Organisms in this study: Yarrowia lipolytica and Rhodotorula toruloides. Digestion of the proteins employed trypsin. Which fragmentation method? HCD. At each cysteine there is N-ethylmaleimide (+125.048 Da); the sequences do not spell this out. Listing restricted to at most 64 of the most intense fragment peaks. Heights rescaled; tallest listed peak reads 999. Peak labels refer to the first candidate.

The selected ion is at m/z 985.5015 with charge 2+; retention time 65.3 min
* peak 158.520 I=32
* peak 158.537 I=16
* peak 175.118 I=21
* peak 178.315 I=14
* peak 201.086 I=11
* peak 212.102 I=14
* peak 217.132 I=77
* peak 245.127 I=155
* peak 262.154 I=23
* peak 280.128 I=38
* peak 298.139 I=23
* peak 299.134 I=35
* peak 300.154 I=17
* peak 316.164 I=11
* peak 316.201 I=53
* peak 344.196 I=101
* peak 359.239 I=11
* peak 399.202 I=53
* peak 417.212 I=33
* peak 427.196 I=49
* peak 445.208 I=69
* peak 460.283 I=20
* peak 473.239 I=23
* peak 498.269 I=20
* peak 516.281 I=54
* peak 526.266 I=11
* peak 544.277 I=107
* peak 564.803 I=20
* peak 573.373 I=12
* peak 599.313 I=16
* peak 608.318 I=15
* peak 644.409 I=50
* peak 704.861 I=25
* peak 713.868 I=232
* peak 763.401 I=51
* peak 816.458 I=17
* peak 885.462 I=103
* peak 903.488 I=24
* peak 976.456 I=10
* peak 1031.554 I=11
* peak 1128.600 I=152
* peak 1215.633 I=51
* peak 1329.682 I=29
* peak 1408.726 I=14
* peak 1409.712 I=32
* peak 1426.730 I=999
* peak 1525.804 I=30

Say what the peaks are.
175.118 y1 | 201.086 b2 | 212.102 PN internal | 217.132 PF-CO internal | 245.127 PF internal | 280.128 b3-H2O | 298.139 b3 | 299.134 PNS internal | 300.154 DAL internal | 316.164 APF internal | 344.196 PFV internal | 359.239 y3 | 417.212 a4 | 427.196 b4-H2O | 445.208 b4 | 460.283 y4 | 516.281 y10++ | 526.266 b5-H2O | 544.277 b5 | 564.803 y11++ | 573.373 y5 | 599.313 y12-H2O++ | 608.318 y12++ | 644.409 y6 | 704.861 y14-H2O++ | 713.868 y14++ | 763.401 y15++ | 816.458 y8 | 885.462 y17++ | 903.488 y9 | 1031.554 y10 | 1128.600 y11 | 1215.633 y12 | 1329.682 y13 | 1408.726 y14-H2O | 1409.712 y14-NH3 | 1426.730 y14 | 1525.804 y15

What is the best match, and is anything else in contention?
EAPFVPNSPQSGDALTAIR (confidence 0.99)

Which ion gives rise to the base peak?
It is y14 at m/z 1426.730: the last 14 residues (PNSPQSGDALTAIR), charge 1+.

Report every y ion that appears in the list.
y1, y3, y4, y5, y6, y8, y9, y10, y11, y12, y13, y14, y15 and y17.

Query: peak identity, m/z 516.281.
m/z 516.281: y10++, the last 10 residues (QSGDALTAIR), charge 2+.